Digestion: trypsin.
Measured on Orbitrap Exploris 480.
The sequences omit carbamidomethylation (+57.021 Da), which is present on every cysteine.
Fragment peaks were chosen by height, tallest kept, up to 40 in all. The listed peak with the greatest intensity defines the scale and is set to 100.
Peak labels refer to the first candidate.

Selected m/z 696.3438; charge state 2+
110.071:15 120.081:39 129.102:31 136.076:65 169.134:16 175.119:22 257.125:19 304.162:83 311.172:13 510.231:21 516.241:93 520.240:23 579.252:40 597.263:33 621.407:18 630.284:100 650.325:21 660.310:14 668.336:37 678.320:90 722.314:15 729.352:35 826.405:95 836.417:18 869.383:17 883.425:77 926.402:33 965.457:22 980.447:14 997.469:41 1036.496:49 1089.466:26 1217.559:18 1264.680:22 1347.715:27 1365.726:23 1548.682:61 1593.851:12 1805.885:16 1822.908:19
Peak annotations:
836.42 → y7
965.46 → y8 +Q[Deamidated]
1036.50 → y9 +A
257.13 → b4
129.10 → y1-H2O
510.23 → y9-NH3^2+
120.08 → imm. F
Proposed sequence: AGGAVAQ[Deamidated]AFDQIDK (confidence 90%)
Chemical formula: C60H94N16O22 | Monoisotopic mass: 1390.6729 Da | Cleavages seen: 4 of 13 | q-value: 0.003 | Observed mass: 1390.673 Da | Order not shown by the fragments: A1-A4, A8-K14